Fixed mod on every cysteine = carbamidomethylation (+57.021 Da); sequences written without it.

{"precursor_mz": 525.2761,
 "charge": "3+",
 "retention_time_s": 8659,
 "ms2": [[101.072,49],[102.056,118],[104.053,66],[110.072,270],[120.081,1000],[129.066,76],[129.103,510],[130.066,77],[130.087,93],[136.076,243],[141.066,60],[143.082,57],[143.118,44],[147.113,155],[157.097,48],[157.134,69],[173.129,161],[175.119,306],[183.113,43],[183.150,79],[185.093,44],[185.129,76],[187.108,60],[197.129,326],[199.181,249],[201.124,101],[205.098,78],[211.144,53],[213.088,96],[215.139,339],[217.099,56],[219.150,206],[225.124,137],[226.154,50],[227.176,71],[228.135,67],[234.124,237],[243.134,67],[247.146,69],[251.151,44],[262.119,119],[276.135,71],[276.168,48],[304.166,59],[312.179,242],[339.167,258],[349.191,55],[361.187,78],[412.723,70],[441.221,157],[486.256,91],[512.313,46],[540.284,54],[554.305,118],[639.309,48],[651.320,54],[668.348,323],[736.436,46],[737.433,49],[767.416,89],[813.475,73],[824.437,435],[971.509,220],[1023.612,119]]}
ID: ELNFVFGVNIEHR (confidence 99%)
Modified residues: none; Theoretical neutral mass: 1572.8049 Da; Cleavages seen: 9 of 12; Source protein: ATPase MORC2 (MORC2, Q9Y6X9); Precursor neutral mass: 1572.806 Da
Fragment annotation:
immonium F: 120.081
internal GV-CO: 129.103
y_7: 824.437
a_2: 215.139
y_5: 668.348
y_1: 175.119
immonium H: 110.072
b_3-H2O: 339.167
y_2: 312.179
internal NF-CO: 234.124
y_8: 971.509
internal FV-CO: 219.150
y_3: 441.221
b_2-H2O: 225.124
internal NF: 262.119
a_1: 102.056
y_4: 554.305
y_8++: 486.256
y_6: 767.416
internal FG: 205.098
internal NFV: 361.187
y_7++: 412.723
internal FV: 247.146
b_2: 243.134
internal LN: 228.135
internal VFG: 304.166
y_5-NH3: 651.320
internal GV: 157.097

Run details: Species of origin: Homo sapiens. Experimental condition: material: peripheral blood mononuclear cells; treatment: inflammatory stimulation; extract: nuclear proteins; method: Q Exactive LC-MS/MS. The proteins were cleaved with trypsin. Peptide fragmentation: HCD.